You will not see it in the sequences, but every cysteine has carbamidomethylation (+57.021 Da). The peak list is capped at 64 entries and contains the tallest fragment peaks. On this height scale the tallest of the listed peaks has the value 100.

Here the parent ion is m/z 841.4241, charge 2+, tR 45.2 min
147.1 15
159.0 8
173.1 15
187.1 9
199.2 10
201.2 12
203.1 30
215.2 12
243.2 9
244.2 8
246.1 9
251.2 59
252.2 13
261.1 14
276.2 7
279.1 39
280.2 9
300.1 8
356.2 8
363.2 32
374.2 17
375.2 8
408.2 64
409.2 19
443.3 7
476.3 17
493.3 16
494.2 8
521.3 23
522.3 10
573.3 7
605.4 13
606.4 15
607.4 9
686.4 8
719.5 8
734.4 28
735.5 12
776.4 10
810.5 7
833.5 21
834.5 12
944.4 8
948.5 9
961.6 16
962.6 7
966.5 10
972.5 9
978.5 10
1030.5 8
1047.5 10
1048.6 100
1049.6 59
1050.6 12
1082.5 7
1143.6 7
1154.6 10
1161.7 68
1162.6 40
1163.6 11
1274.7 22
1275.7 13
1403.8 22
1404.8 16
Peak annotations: y1 147.1; y2 276.2; y3 363.2; y4 476.3; y5 605.4; y6 734.4; y7 833.5; y8 961.6; y9 1048.6; y10 1161.7; y11 1274.7; y12 1403.8; b2 279.1; b3 408.2; b4 521.3; b8 948.5; y9-H2O 1030.5; y10-H2O 1143.6; b2-H2O 261.1; a2 251.2; a4 493.3; a5 606.4; b3 13C 409.2; b4 13C 522.3; y6 13C 735.5; y7 13C 834.5; y8 13C 962.6; y9 13C 1049.6; y10 13C 1162.6; y11 13C 1275.7; y12 13C 1404.8
Peptide: FMEILSQVEEISEK
Certainty: 0.99
Elemental formula: C74H120N16O26S
Calculated monoisotopic mass: 1680.8280 Da
Error: +3.3 ppm
Matched intensity: 70%
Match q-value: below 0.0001
Protein match: Oligoendopeptidase, pepF/M3 family (Nmar_1177, A9A5R8)
Position in protein: 53-66
Measured neutral mass: 1680.834 Da
Residues the ladder does not order: F1-M2

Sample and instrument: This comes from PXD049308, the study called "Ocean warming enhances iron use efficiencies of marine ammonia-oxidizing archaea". The sample derives from Nitrosopumilus maritimus SCM1. Proteins were digested with trypsin. The mass spectrometer was Orbitrap Fusion. Low-resolution MS/MS; allow 0.5 m/z on fragment masses.